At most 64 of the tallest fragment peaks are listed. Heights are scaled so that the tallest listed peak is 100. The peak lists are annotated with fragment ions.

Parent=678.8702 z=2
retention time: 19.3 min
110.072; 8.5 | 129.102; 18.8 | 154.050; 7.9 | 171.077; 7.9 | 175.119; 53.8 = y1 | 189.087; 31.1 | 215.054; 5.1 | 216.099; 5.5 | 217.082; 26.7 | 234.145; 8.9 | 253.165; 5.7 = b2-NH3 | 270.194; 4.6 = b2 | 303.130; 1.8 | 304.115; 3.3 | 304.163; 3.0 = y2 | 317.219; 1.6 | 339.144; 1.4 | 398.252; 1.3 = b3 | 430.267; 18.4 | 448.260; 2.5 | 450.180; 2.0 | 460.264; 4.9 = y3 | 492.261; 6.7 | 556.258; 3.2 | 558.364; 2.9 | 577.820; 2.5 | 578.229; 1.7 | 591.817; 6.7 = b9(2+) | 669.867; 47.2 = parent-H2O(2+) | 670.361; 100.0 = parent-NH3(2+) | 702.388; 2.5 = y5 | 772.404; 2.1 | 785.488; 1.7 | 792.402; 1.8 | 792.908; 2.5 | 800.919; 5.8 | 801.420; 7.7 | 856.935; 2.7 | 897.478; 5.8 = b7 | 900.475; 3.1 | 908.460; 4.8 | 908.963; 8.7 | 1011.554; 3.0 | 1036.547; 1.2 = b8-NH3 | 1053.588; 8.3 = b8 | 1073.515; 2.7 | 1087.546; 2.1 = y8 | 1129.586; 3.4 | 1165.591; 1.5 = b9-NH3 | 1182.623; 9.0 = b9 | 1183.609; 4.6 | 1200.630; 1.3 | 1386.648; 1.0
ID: LRQQEIERER [0.99]
Molecular formula: C55H97N21O19
Monoisotopic mass: 1355.7270 Da
Precursor mass error: -0.8 ppm
Matched intensity: 53%
Bond coverage: 6 of 9
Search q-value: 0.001
Protein's organism: Mus musculus
Observed mass: 1355.726 Da
Residues whose order the peaks leave open: L1-R2, Q4-E5, I6-E7
Likely co-fragmented peptide: SESQGNATKNDDLNKPVSK (3+), giving b2 217.08, y2 234.15, b3 304.12, y4 430.27, y5 558.36, y7 785.49, y10 1129.59

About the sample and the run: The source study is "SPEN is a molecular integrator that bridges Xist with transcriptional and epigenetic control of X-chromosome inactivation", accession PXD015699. The biological material was derived from Mus musculus. Recorded for this sample: material: nuclear extract; extract: GFP-trap immunoprecipitate. The sample was digested using trypsin. Instrument: Q Exactive HF-X, HCD.